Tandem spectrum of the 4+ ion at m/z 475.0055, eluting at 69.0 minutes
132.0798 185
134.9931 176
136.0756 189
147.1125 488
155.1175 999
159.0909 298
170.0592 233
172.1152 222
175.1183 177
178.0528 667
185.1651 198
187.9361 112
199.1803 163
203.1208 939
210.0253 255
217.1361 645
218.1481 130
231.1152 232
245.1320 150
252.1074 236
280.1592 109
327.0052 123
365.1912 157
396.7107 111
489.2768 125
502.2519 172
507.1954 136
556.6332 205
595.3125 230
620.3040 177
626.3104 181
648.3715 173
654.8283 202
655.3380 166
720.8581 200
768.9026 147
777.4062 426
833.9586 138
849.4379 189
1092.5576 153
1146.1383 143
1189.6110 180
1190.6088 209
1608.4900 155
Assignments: 203.1208 = a2, 217.1361 = int. MI-CO, 147.1125 = y1, 777.4062 = y15^2+, 252.1074 = int. NH, 231.1152 = b2, 595.3125 = y12^2+, 1190.6088 = y12 isotope, 654.8283 = y13-H2O^2+, 720.8581 = y14^2+, 849.4379 = y9, 136.0756 = Y immonium, 1189.6110 = y12, 648.3715 = y6, 655.3380 = y13-NH3^2+, 365.1912 = int. LNH, 1092.5576 = y11, 245.1320 = int. MI, 768.9026 = y15-NH3^2+, 833.9586 = y16^2+, 218.1481 = y2, 489.2768 = y10^2+, 396.7107 = y8^2+
Best match: VMILNHPDKGGSPYVAAK
Chance of being right: 0.99
Chemical formula: C85H137N23O24S | Mass error: +0.1 ppm | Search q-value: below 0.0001 | Protein: DnaJ homolog subfamily C member 15 (DNAJC15, Q9Y5T4) | Species: Homo sapiens | Stretches of unproven order: V1-M2, N5-H6, G11-S12, P13-A16

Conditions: The study's record names Homo sapiens and Mus musculus. Digestion was done with trypsin. Note that the instrument was Q Exactive.